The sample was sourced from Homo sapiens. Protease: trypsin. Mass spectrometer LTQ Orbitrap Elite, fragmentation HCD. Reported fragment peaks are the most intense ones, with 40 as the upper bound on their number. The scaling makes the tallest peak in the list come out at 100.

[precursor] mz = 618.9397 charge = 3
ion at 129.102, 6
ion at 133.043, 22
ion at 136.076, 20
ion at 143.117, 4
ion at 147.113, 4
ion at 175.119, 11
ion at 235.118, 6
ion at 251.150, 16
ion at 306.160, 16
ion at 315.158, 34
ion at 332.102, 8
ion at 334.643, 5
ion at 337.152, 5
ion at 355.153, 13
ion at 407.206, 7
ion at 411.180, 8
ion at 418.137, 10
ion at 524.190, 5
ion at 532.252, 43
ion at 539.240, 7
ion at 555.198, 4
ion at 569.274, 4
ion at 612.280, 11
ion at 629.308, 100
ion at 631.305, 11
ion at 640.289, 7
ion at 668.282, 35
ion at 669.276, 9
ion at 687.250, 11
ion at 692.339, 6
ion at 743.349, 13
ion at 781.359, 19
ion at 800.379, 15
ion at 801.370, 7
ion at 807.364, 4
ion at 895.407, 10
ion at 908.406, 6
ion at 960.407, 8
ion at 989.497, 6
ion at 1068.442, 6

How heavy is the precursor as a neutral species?
That works out to 1853.797 Da: (m/z − 1.00728) × 3.

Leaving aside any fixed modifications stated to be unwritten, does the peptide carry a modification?
Yep: carbamidomethylation on C3 and carbamidomethylation on C8.

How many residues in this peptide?
Residues: 15.

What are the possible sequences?
LHC[Carbamidomethyl]QEINC[Carbamidomethyl]GNPPEMR (0.99)

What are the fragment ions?
ion	m/z
y1	175.119
y2	306.160
y4	532.252
y5	629.308
y5++	315.158
y6	743.349
y7	800.379
y8	960.407
b2	251.150
b3	411.180
b4	539.240
b5	668.282
b5++	334.643
b6	781.359
b7	895.407
y5-NH3	612.280
a5	640.289
internal NC[Carbamidomethyl]G	332.102
internal C[Carbamidomethyl]QE	418.137
internal HC[Carbamidomethyl]QE	555.198
Imm-C(cam)	133.043
Likely interfering peptide: HPEC[Carbamidomethyl]YVC[Carbamidomethyl]TDC[Carbamidomethyl]GTNLK/3 at m/z 618.59, with y1 147.113, b2 235.118, b4 524.190, y6 692.339, y7 807.364, y9 1068.442